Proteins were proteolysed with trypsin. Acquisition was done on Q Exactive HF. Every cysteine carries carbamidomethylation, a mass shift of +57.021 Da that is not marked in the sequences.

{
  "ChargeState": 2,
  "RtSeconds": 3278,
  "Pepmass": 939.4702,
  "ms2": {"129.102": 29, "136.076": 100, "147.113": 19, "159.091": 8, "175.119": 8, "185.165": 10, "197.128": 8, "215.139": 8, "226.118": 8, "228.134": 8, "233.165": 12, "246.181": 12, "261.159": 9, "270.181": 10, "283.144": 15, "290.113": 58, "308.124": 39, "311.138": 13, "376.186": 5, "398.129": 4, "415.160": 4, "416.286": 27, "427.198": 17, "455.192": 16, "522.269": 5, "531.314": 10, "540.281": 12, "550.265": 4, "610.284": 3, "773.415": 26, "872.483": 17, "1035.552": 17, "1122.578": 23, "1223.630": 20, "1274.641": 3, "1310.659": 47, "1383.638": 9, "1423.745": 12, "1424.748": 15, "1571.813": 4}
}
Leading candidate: GSYFLSTSYVNQDGIVK
Reliability: confident, 99%
Molecular formula: C85H128N20O28
Calculated monoisotopic mass: 1876.9207 Da
Share of listed intensity explained: 84%
Cleavages seen: 12 of 16
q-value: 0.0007
Precursor neutral mass: 1876.926 Da
Residues whose order the peaks leave open: G1-Y3, N11-Q12, G14-I15
Interpreted peaks:
- immonium Y, 136.076
- b3-H2O, 290.113
- y12, 1310.659
- b3, 308.124
- y1-H2O, 129.102
- y4, 416.286
- y7, 773.415
- y10, 1122.578
- y11, 1223.630
- y1, 147.113
- y9, 1035.552
- y8, 872.483
- a4, 427.198
- b4, 455.192
- int. YF-CO, 283.144
- y13 isotope, 1424.748
- int. YF, 311.138
- int. FL-CO, 233.165
- y2, 246.181
- y13, 1423.745
- y5, 531.314
- int. GIV, 270.181
- int. FL, 261.159
- int. NQDG, 415.160
- b5-H2O, 550.265